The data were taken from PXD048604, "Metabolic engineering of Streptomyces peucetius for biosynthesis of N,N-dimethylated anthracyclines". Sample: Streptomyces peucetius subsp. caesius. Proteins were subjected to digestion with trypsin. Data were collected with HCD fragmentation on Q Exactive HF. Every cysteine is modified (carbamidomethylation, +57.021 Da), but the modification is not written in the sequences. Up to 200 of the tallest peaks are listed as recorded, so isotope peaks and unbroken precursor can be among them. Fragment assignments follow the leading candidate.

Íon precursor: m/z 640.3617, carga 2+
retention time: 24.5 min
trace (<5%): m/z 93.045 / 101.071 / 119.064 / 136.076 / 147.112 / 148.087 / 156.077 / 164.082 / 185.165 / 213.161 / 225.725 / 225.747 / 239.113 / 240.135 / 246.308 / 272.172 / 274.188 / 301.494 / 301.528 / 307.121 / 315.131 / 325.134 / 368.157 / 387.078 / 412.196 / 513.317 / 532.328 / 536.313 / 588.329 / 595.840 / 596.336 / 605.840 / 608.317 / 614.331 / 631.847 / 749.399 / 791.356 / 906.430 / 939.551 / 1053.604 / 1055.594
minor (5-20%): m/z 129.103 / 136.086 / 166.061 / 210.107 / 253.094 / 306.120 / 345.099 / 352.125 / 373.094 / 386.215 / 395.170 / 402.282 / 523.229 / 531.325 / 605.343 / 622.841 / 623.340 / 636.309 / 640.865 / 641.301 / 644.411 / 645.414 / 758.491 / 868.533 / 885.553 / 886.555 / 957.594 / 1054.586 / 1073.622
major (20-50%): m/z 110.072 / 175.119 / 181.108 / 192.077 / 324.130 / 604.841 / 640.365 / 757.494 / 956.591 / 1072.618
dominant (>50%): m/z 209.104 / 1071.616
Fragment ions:
y1 +R: 175.119
y2 +V: 274.188
y3 +K: 402.282
y4 +E: 531.325
y5 +I: 644.411
y6 +L: 757.494
y7 +Q: 885.553
y8 +A: 956.591
y9 +D: 1071.616
y9 2+: 536.313
y10 2+ +H: 604.841
b2 +AH: 209.104
b3 +D: 324.130
b4 +A: 395.170
b5 +Q: 523.229
b6 +L: 636.309
b7 +I: 749.399
y4-H2O: 513.317
y7-NH3: 868.533
y9-H2O: 1053.604
y9-NH3: 1054.586
y10-H2O 2+: 595.840
b3-H2O: 306.120
a2: 181.108
a6: 608.317
prec-NH3 2+: 631.847
prec 2+: 640.365
internal HD: 253.094
internal DAQ: 315.131
imm(Q): 101.071
imm(H): 110.072
b2 isotope: 210.107
b3-H2O isotope: 307.121
b3 isotope: 325.134
y4 isotope: 532.328
y10 2+ isotope: 605.343
y10 2+ 2nd isotope: 605.840
prec 2+ isotope: 640.865
y5 isotope: 645.414
y6 isotope: 758.491
y7 isotope: 886.555
y8 isotope: 957.594
y9-NH3 isotope: 1055.594
y9 isotope: 1072.618
y9 2nd isotope: 1073.622
Assignment: AHDAQLIEKVR [99%]
Mass error: +3.4 ppm
Bonds covered: 10 of 10
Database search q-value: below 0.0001
Precursor neutral mass: 1278.709 Da